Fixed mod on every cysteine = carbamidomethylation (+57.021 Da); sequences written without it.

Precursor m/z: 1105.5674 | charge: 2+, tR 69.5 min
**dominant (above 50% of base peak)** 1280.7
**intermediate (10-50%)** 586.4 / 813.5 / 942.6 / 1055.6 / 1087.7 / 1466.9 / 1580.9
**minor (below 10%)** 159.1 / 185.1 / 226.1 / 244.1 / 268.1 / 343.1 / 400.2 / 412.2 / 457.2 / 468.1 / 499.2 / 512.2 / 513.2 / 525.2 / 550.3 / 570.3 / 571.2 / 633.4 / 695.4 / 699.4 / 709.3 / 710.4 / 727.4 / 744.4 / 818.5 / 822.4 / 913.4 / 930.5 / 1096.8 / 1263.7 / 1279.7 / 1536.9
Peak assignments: y2 +IK(+8.01) = 268.1; y5 +GNF = 586.4; y6 +I = 699.4; y7 +N = 813.5; y8 +E = 942.6; y9 +L = 1055.6; y11 +PQ = 1280.7; y12 +W = 1466.9; y13 +N = 1580.9; b3 +VNE = 343.1; b7 = 744.4; b8 +W = 930.5; y4-NH3 = 512.2; y11-NH3 = 1263.7; b4-H2O = 412.2; b5-H2O = 499.2; b7-NH3 = 727.4; b8-NH3 = 913.4; imm W = 159.1
Possible peptides:
* VNESSLNWPQLENIGNFIK(+8.01) (prob. 0.99)
Elemental formula: C93[13C]6H152N24[15N]2O31; Bonds covered: 10 of 18; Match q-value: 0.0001; Protein: Calponin-3 (CNN3, Q15417); Residues: 73-91; Species: Homo sapiens; Observed mass: 2209.120 Da

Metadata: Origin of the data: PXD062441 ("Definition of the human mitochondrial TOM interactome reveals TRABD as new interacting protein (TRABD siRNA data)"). Sample origin: Homo sapiens. SILAC-labelled HEK293 Flp-In T-REx cells, siRNA knockdown for 72 h, equal lysate amounts mixed, urea lysis, reduction/alkylation, tryptic in-solution digestion; Vanquish Neo UHPLC coupled to Orbitrap Ascend Tribrid. Recorded for this sample: strain: HEK293 Flp-In T-REx; material: whole cell lysate; medium: SILAC DMEM high glucose with 10% dialyzed FBS; time: 72 h after siRNA transfection; silac mix: TRABD siRNA versus non-targeting siRNA. The peptides result from digestion with trypsin. The instrument was Orbitrap Ascend, and the fragmentation method was HCD. Fragment masses are of low resolution, good to about 0.5 m/z.